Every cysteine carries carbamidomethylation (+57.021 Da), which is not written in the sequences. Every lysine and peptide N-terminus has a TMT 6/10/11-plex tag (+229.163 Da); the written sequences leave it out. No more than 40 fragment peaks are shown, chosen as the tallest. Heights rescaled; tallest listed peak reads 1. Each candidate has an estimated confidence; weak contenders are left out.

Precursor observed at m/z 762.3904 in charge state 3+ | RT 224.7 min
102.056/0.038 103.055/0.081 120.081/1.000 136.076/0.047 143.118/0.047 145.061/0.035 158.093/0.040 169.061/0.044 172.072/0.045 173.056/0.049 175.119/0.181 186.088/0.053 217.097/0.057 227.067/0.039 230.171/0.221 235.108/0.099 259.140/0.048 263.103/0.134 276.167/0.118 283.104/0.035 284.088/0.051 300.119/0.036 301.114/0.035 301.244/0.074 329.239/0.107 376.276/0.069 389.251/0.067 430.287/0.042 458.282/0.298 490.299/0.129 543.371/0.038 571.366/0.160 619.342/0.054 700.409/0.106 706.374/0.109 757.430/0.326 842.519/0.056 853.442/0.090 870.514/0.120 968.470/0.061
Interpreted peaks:
y1 175.119
y2 276.167
y3 389.251
y4 490.299
y5 619.342
y6 706.374
y7 853.442
y8 968.470
b1 329.239
b2 458.282
b3 571.366
b4 700.409
b5 757.430
b6 870.514
y1-NH3 158.093
y2-NH3 259.140
a1 301.244
a2 430.287
a3 543.371
a6 842.519
internal-DG-CO 145.061
internal-DG 173.056
internal-GQ 186.088
internal-FS-H2O 217.097
internal-FS 235.108
internal-FD 263.103
internal-DGQ 301.114
Imm-E 102.056
Imm-F 120.081
intact tag 230.171
Ranked matches:
* VEIEGLFDGQDFSETLTR | near certain
Modifications: only the fixed ones | Molecular formula: C98[13C]4H158N23[15N]O35 | Calculated mass: 2284.1426 Da | Intensity explained: 89% | Measured neutral mass: 2284.149 Da

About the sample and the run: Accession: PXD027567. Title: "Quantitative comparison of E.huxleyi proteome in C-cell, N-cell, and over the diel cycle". Organism(s): Emiliania huxleyi. Protein digestion was performed with trypsin. Fragmentation: HCD; instrument: Q Exactive HF.